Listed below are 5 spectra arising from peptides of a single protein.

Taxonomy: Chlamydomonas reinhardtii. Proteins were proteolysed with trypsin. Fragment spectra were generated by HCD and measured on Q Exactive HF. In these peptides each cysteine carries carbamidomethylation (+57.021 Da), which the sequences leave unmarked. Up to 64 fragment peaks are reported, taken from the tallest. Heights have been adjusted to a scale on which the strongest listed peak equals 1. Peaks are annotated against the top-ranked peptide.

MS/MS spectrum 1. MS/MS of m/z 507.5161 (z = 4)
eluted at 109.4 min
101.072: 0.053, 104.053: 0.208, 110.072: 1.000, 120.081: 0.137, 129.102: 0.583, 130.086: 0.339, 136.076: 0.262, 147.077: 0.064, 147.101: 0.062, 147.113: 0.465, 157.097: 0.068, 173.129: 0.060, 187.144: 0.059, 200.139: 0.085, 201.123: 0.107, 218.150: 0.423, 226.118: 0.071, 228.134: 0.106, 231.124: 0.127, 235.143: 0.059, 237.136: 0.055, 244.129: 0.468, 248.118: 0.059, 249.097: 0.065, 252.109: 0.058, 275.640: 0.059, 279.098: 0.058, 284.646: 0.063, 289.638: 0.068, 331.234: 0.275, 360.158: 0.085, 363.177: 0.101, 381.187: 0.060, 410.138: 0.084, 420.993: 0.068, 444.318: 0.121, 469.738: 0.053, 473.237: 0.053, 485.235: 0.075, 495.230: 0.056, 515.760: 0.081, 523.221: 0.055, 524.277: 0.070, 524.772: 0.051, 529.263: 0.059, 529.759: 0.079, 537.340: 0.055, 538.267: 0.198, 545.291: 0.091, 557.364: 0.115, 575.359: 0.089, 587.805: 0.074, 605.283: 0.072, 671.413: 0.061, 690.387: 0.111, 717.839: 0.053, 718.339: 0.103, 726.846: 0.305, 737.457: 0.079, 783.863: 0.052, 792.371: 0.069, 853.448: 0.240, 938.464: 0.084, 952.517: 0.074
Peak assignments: 147.113 y1 +K, 218.150 y2 +A, 331.234 y3 +L, 444.318 y4 +L, 575.359 y5 +M, 690.387 y6 +D, 853.448 y7 +Y, 952.517 y8 +V, 545.291 y9++ +H, 244.129 b2 +DK, 381.187 b3 +H, 495.230 b4 +N, 248.118 b4++, 938.464 b8, 469.738 b8++, 538.267 b9++ +H, 587.805 b10++ +V, 726.846 b12++ +YD, 792.371 b13++ +M, 129.102 y1-H2O, 130.086 y1-NH3, 200.139 y2-H2O, 201.123 y2-NH3, 226.118 b2-H2O, 363.177 b3-H2O, 289.638 b5-H2O++, 529.263 b9-H2O++, 529.759 b9-NH3++, 717.839 b12-H2O++, 718.339 b12-NH3++, 237.136 internal HV, 252.109 internal HN, 279.098 internal YD, 360.158 internal DML, 410.138 internal YDM, 523.221 internal YDML, 101.072 immonium Q, 104.053 immonium M, 110.072 immonium H, 136.076 immonium Y
Sequences that fit:
1. DKHNTTLQHVYDMLLAK: secure

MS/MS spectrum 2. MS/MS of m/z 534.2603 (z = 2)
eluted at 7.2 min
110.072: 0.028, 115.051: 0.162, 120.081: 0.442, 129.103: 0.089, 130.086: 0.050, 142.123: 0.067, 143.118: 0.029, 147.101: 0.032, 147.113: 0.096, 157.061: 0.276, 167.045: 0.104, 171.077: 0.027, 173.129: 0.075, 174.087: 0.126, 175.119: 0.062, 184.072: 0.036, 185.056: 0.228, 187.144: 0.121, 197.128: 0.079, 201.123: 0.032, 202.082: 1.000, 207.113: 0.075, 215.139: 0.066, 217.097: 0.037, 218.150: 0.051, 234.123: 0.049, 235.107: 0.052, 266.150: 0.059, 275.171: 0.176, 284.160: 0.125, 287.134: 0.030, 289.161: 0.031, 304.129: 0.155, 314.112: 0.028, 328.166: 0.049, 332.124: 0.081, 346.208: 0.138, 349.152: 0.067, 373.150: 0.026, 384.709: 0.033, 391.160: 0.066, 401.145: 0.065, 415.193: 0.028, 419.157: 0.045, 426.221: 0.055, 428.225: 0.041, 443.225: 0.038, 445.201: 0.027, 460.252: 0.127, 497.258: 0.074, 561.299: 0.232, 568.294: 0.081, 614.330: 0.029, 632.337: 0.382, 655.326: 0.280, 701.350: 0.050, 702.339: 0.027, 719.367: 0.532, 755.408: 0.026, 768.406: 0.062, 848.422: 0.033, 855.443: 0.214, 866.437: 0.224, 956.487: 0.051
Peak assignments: 147.113 y1 +K, 218.150 y2 +A, 275.171 y3 +G, 346.208 y4 +A, 460.252 y5 +N, 561.299 y6 +T, 632.337 y7 +A, 719.367 y8 +S, 866.437 y9 +F, 202.082 b2 +SN, 349.152 b3 +F, 129.103 y1-H2O, 130.086 y1-NH3, 201.123 y2-NH3, 443.225 y5-NH3, 614.330 y7-H2O, 702.339 y8-NH3, 848.422 y9-H2O, 184.072 b2-H2O, 185.056 b2-NH3, 332.124 b3-NH3, 419.157 b4-NH3, 174.087 a2, 207.113 internal FS-CO, 217.097 internal FS-H2O, 235.107 internal FS, 287.134 internal ATN, 120.081 immonium F
Sequences that fit:
1. SNFSATNAGAK: secure

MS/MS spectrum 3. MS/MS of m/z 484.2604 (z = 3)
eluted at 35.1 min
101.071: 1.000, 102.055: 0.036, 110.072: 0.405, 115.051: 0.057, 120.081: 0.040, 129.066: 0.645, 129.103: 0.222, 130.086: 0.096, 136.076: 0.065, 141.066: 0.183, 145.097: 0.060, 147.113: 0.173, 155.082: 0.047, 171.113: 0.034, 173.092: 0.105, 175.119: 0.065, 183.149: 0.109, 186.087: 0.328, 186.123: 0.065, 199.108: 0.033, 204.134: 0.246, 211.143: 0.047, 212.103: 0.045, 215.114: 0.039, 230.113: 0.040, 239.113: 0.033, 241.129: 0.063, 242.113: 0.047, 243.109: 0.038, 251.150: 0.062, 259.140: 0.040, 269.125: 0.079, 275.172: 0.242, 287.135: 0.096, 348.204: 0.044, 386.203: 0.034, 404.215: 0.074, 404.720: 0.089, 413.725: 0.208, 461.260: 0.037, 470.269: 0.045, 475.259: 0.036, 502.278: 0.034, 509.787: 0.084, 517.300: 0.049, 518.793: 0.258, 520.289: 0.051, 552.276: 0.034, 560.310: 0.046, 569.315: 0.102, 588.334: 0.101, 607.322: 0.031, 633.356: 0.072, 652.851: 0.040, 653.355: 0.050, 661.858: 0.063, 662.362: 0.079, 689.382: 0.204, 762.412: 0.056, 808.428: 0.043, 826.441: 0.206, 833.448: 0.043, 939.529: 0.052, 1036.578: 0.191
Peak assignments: 147.113 y1 +K, 204.134 y2 +G, 275.172 y3 +A, 404.215 y4 +E, 517.300 y5 +L, 588.334 y6 +A, 689.382 y7 +T, 826.441 y8 +H, 413.725 y8++, 939.529 y9 +L, 470.269 y9++, 1036.578 y10 +P, 518.793 y10++, 569.315 y11++ +T, 661.858 y14++ +GGA, 129.066 b2 +GA, 186.087 b3 +G, 243.109 b4 +G, 129.103 y1-H2O, 130.086 y1-NH3, 186.123 y2-H2O, 386.203 y4-H2O, 808.428 y8-H2O, 404.720 y8-H2O++, 461.260 y9-H2O++, 509.787 y10-H2O++, 560.310 y11-H2O++, 652.851 y14-H2O++, 607.322 b8-H2O, 101.071 a2, 215.114 a4, 115.051 internal GG, 145.097 internal AT-CO, 155.082 internal AT-H2O, 171.113 internal TP-CO, 173.092 internal AT, 183.149 internal PL-CO, 199.108 internal TP, 211.143 internal PL, 212.103 internal GAT-H2O, 230.113 internal GAT, 239.113 internal HT, 251.150 internal LH, 287.135 internal GGAT, 348.204 internal PLH, 520.289 internal PLHTA, 102.055 immonium E, 110.072 immonium H, 653.355 y14-H2O++ iso1, 662.362 y14++ iso1
Sequences that fit:
1. GAGGATPLHTALEAGK: secure

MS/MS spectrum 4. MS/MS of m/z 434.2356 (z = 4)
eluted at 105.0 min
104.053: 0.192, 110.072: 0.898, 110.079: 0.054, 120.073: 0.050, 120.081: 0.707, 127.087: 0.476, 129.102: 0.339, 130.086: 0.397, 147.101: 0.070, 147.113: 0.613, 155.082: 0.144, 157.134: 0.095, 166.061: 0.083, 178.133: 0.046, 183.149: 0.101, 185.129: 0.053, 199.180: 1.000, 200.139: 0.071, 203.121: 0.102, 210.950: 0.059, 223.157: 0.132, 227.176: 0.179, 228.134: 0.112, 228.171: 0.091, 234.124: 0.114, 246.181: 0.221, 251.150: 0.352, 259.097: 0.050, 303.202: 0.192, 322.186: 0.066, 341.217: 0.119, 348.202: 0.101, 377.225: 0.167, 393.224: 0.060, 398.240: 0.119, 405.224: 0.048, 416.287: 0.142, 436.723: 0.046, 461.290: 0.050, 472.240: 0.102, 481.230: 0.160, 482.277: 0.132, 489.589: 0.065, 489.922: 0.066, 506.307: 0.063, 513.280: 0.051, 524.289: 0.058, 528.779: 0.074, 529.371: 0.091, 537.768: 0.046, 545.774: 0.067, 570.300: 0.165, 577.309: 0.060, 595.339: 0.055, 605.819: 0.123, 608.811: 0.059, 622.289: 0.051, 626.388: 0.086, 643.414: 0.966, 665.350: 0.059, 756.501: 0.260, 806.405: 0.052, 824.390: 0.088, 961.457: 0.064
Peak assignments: 147.113 y1 +K, 246.181 y2 +V, 377.225 y3 +M, 524.289 y4 +F, 824.390 y7 +DNA, 961.457 y8 +H, 481.230 y8++, 537.768 y9++ +L, 608.811 y11++ +AA, 665.350 y12++ +L, 489.589 y13+++ +H, 155.082 b2 +GP, 405.224 b4 +LH, 513.280 b10++, 570.300 b11++ +N, 605.819 b12++ +A, 129.102 y1-H2O, 130.086 y1-NH3, 228.171 y2-H2O, 127.087 a2, 157.134 internal LA-CO, 185.129 internal LA, 223.157 internal LH-CO, 251.150 internal LH, 322.186 internal HLA, 348.202 internal PLH, 393.224 internal HLAA, 461.290 internal PLHL, 104.053 immonium M, 110.072 immonium H, 120.081 immonium F, 489.922 y13+++ iso1
Sequences that fit:
1. GPLHLAALHDNAFMVK: secure

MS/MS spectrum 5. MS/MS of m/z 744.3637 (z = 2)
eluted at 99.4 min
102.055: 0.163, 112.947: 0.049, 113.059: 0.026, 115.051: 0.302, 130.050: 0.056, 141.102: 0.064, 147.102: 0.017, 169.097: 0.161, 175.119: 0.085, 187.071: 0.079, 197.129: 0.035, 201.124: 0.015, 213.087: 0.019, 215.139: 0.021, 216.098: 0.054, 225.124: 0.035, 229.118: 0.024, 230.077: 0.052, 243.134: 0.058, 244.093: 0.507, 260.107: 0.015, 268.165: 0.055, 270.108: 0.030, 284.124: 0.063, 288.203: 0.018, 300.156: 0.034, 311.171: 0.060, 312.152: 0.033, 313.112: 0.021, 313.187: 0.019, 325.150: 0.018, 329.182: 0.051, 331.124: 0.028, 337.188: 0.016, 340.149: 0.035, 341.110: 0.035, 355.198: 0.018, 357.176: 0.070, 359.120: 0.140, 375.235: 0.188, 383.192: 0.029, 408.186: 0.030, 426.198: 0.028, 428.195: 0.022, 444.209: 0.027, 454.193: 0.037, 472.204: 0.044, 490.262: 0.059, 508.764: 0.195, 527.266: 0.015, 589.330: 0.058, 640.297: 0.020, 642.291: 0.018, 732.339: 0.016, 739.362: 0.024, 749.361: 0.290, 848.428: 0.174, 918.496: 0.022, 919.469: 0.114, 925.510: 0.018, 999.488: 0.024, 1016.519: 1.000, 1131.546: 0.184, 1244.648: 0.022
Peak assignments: 175.119 y1 +R, 288.203 y2 +L, 375.235 y3 +S, 490.262 y4 +D, 589.330 y5 +V, 749.361 y6 +C, 848.428 y7 +V, 919.469 y8 +A, 1016.519 y9 +P, 508.764 y9++, 1131.546 y10 +D, 115.051 b2 +GG, 244.093 b3 +E, 357.176 b4 +L, 472.204 b5 +D, 640.297 b7 +PA, 739.362 b8 +V, 732.339 y6-NH3, 999.488 y9-NH3, 454.193 b5-H2O, 216.098 a3, 329.182 a4, 444.209 a5, 141.102 internal PA-CO, 169.097 internal PA, 187.071 internal GE, 201.124 internal SL, 213.087 internal DP, 215.139 internal EL-CO, 225.124 internal EL-H2O, 229.118 internal LD, 243.134 internal EL, 260.107 internal VC, 268.165 internal PAV, 284.124 internal DPA, 300.156 internal GEL, 383.192 internal DPAV, 428.195 internal PAVC, 527.266 internal PAVCV, 642.291 internal PAVCVD, 102.055 immonium E
Sequences that fit:
1. GGELDPAVCVDSLR: secure

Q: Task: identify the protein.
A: Flagellar associated protein (CHLRE_14g614850v5, A0A2K3CXH6).